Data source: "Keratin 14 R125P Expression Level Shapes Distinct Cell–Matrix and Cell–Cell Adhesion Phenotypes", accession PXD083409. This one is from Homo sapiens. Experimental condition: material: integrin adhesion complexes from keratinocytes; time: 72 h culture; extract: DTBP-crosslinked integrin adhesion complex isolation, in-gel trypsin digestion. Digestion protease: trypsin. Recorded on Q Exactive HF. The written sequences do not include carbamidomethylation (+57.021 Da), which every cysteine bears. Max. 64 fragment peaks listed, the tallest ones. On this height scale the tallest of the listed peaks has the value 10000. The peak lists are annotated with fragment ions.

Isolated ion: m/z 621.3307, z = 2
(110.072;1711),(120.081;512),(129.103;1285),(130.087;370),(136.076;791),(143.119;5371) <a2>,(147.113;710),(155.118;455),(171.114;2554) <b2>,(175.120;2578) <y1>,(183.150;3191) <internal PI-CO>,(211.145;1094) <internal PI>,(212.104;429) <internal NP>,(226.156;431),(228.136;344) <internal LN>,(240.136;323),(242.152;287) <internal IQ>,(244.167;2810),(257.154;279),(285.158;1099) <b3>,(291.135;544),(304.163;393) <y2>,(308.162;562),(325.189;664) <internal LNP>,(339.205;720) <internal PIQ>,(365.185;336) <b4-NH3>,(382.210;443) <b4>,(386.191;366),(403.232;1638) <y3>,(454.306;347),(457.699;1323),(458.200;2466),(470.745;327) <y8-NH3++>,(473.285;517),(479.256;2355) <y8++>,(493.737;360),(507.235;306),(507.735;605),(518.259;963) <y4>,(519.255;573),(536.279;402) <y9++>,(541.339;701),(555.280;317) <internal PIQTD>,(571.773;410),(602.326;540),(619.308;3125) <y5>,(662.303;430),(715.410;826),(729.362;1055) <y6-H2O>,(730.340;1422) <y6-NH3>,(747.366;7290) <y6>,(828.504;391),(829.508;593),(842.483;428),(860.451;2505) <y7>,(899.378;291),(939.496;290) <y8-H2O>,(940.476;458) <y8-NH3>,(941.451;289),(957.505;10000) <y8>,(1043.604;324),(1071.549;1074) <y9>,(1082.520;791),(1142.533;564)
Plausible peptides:
1) GLNPIQTDVER: 99%
Formula: C52H88N16O19
Calculated mass: 1240.6412 Da
Backbone bonds with an ion: 9 of 10
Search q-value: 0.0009
Protein match: Laminin subunit alpha-3 (LAMA3, Q16787)
Location: 2305-2315
Measured neutral mass: 1240.647 Da
Residues whose order the peaks leave open: G1-L2